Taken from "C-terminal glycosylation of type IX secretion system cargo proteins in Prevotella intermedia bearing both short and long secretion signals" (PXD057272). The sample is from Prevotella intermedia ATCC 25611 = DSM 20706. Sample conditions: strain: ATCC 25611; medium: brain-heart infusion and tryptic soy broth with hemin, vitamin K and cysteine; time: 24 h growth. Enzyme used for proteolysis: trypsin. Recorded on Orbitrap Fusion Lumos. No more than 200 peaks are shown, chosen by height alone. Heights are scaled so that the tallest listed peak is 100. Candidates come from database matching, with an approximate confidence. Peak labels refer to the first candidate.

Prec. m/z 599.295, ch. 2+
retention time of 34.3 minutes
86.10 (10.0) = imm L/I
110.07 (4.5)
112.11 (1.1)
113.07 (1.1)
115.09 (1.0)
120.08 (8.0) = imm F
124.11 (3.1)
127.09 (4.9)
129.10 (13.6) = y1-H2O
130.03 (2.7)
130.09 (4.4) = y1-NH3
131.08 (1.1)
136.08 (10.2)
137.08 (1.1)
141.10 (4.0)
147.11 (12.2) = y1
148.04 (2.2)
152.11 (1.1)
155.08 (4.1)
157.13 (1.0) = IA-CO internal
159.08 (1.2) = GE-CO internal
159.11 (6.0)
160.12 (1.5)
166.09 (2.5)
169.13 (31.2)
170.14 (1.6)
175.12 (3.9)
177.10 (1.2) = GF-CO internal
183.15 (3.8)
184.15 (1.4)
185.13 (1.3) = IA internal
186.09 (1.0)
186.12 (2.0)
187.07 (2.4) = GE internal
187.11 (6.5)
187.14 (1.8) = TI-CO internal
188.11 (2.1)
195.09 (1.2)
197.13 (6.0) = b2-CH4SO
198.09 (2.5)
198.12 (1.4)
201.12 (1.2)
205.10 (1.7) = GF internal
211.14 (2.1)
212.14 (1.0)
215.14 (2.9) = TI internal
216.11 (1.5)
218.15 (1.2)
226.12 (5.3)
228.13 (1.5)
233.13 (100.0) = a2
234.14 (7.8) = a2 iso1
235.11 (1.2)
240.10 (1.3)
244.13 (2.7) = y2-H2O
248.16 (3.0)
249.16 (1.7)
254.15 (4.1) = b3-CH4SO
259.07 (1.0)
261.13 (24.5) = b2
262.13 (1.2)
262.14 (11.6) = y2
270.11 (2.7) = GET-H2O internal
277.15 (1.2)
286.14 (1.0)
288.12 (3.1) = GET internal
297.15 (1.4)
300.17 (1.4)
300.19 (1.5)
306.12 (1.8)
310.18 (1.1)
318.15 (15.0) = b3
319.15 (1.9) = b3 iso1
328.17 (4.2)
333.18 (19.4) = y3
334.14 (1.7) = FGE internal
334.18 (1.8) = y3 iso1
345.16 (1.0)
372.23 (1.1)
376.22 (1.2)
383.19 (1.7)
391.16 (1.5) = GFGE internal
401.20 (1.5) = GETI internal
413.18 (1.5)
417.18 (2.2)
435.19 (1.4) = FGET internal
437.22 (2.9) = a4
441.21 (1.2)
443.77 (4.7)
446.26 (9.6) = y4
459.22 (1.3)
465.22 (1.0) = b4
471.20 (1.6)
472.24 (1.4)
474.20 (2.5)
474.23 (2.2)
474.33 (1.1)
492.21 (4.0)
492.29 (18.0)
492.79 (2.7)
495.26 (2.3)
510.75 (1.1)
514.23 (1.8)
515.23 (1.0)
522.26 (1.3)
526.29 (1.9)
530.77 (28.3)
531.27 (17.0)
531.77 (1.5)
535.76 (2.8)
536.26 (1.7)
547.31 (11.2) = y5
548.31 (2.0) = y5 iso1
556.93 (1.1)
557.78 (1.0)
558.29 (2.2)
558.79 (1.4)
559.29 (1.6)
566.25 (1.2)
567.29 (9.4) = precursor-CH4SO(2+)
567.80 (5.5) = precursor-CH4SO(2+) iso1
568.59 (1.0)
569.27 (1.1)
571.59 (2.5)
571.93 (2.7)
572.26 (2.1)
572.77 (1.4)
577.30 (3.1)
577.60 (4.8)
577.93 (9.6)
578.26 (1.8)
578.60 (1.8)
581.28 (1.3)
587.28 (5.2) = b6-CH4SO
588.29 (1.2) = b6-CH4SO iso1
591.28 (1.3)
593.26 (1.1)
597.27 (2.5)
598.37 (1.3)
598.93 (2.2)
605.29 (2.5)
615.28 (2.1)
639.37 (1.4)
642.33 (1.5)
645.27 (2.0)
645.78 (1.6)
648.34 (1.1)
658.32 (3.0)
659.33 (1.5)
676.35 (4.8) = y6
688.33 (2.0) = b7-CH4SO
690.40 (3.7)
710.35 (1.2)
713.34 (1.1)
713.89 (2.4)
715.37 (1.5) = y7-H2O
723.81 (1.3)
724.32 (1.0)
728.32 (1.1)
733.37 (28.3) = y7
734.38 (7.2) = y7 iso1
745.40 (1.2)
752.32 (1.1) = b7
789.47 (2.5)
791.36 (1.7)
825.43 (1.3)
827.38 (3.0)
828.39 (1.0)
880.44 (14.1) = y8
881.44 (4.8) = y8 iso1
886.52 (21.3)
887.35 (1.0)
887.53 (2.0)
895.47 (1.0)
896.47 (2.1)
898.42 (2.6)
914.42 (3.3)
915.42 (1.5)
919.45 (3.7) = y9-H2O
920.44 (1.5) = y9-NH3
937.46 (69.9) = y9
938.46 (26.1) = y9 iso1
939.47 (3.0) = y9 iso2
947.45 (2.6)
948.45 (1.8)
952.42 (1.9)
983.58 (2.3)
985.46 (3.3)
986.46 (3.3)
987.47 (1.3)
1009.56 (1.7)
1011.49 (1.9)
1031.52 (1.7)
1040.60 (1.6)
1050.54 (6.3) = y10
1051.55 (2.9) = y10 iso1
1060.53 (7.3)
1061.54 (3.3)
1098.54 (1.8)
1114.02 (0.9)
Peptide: M[Oxidation]IGFGETIADK
Posterior probability: 0.99
Molecular formula: C52H84N12O18S
Monoisotopic mass: 1196.5747 Da
Share of listed intensity explained: 54%
Measured neutral mass: 1196.575 Da
Order not shown by the fragments: none